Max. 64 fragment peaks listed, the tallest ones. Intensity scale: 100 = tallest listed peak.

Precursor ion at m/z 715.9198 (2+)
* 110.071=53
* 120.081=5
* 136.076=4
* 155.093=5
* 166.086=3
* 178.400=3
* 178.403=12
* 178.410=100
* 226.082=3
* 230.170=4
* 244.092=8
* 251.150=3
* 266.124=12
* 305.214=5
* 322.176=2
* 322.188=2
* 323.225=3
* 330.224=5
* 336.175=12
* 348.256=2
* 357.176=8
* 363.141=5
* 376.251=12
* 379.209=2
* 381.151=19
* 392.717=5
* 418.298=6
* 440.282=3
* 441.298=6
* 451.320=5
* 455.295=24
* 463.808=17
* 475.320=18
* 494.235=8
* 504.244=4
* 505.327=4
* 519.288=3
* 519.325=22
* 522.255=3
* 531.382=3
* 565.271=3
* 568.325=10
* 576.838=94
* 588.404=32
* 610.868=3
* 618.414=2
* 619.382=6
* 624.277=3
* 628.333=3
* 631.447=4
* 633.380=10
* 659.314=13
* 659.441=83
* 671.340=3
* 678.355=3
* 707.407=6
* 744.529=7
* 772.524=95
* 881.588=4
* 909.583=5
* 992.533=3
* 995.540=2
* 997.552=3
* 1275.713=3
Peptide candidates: {"(tmtpro)-AVLALHQDLF": 0.99}
Precursor mass error: -0.2 ppm
Bonds covered: 9 of 9
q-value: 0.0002
Observed mass: 1429.825 Da
Specificity: one end was not made by the enzyme
Residues whose order the peaks leave open: none
Annotated peaks: 166.086 is y1; 522.255 is y4; 659.314 is y5; 376.251 is b1; 475.320 is b2; 588.404 is b3; 659.441 is b4; 772.524 is b5; 909.583 is b6; 455.295 is b6²⁺; 519.325 is b7²⁺; 576.838 is b8²⁺; 633.380 is b9²⁺; 504.244 is y4-H2O; 519.288 is y9-H2O²⁺; 568.325 is b8-NH3²⁺; 348.256 is a1; 631.447 is a4; 744.529 is a5; 881.588 is a6; 707.407 is p-NH3²⁺; 244.092 is int(QD); 251.150 is int(LH); 266.124 is int(HQ); 322.188 is int(ALH); 357.176 is int(QDL); 379.209 is int(LHQ); 381.151 is int(HQD); 494.235 is int(LHQD); 110.071 is imm H; 120.081 is imm F; 305.214 is intact tag

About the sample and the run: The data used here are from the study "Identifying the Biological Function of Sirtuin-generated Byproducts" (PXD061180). The analysed material came from Homo sapiens. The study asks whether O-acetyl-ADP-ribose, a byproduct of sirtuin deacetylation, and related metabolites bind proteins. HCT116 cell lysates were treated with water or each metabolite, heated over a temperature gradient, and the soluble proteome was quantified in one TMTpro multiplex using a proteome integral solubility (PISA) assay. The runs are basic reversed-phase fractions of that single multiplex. Recorded for this sample: strain: HCT116; material: cell lysate; extract: soluble fraction after 48-58 °C heat gradient; multiplexed treatments: water control, O-acetyl-ADP-ribose, ADP-ribose, nicotinamide, NAD, AMP (1 mM each). Digestion protease: trypsin. Spectra were recorded on Orbitrap Fusion Lumos using HCD fragmentation.